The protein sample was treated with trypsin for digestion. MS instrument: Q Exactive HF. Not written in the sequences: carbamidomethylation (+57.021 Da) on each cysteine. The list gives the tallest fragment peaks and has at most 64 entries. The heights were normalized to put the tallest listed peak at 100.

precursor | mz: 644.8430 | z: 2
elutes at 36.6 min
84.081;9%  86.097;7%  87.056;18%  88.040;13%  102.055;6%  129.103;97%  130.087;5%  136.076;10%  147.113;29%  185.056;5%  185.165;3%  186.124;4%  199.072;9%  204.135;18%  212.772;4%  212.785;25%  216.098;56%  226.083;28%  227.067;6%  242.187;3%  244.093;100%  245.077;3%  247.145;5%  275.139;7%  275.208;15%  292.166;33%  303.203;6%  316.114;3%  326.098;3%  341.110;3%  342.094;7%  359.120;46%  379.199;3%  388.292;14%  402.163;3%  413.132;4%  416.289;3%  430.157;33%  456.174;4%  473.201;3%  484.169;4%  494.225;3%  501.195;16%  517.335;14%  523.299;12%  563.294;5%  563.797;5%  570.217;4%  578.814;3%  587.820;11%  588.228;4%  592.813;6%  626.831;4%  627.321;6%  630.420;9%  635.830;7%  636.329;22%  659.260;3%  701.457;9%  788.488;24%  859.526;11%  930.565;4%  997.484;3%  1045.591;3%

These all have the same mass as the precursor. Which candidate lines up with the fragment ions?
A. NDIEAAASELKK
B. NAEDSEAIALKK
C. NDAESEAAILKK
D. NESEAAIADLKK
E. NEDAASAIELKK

NEDAASAIELKK, option E. Matched b and y ions per candidate: 5 for A, 6 for B, 6 for C, 7 for D and 18 for E.

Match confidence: secure, 99%
Ions assigned:
y1	147.113
y2	275.208
y3	388.292
y4	517.335
y5	630.420
y6	701.457
y7	788.488
y8	859.526
y9	930.565
y10	1045.591
y10 2+	523.299
y11 2+	587.820
b2	244.093
b3	359.120
b4	430.157
b5	501.195
b6	588.228
b7	659.260
y1-H2O	129.103
y1-NH3	130.087
y11-H2O 2+	578.814
b2-H2O	226.083
b2-NH3	227.067
b3-H2O	341.110
b3-NH3	342.094
b4-NH3	413.132
b5-NH3	484.169
b6-H2O	570.217
a1	87.056
a2	216.098
a4	402.163
a5	473.201
prec-H2O 2+	635.830
prec-NH3 2+	636.329
LK internal	242.187
ED internal	245.077
EDA internal	316.114
Imm-K-NH3	84.081
Imm-L/I	86.097
Imm-D	88.040
Imm-E	102.055